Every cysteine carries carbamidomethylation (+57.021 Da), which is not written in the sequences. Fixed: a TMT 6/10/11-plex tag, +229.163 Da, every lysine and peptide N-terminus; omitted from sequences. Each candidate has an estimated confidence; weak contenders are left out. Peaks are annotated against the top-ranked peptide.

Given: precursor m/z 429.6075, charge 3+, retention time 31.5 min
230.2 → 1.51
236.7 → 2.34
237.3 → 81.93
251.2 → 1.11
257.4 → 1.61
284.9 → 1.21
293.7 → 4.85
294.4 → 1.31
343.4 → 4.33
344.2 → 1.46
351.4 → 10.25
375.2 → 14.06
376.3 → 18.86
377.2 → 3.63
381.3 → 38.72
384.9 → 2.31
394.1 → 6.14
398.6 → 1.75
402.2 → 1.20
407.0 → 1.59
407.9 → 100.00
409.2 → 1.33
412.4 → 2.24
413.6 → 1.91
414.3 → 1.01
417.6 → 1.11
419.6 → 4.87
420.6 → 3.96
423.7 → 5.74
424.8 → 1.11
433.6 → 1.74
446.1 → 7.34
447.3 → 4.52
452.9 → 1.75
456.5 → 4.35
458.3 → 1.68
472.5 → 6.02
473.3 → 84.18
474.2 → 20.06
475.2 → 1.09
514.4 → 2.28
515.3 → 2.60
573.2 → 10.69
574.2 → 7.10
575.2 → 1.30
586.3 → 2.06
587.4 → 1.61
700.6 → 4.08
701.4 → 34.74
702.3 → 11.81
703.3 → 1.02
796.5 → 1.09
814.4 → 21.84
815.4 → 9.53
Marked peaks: y2 2+ (237.3), y4 2+ or b5 2+ (351.4), y1 (376.3), y1 isotope (377.2), b6 2+ (407.9), y2 (473.3), y2 isotope (474.2), b3 (515.3), y4 or b5 (701.4), b6 (814.4), b6 isotope (815.4)
Call: ALTADLPK
Certainty: 0.99
Not ruled out: none in contention
PTMs: only the fixed ones
Matched intensity: 68%
Bond coverage: 3 of 7
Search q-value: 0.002
Protein match: FERM, ARHGEF and pleckstrin domain-containing protein 2 (FARP2, O94887)
Protein positions: 378-385

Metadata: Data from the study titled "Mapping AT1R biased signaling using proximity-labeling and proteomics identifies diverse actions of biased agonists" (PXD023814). The sample under study is from Homo sapiens. Recorded for this sample: material: cells (streptavidin-enriched proximity-labeled proteins); genotype: doxycycline-inducible AT1R-APEX overexpression; extract: biotin-streptavidin enrichment; method: TMT multiplexed labeling, Orbitrap. Protease: trypsin. Frag. method: CID. Low-resolution MS/MS; allow 0.5 m/z on fragment masses.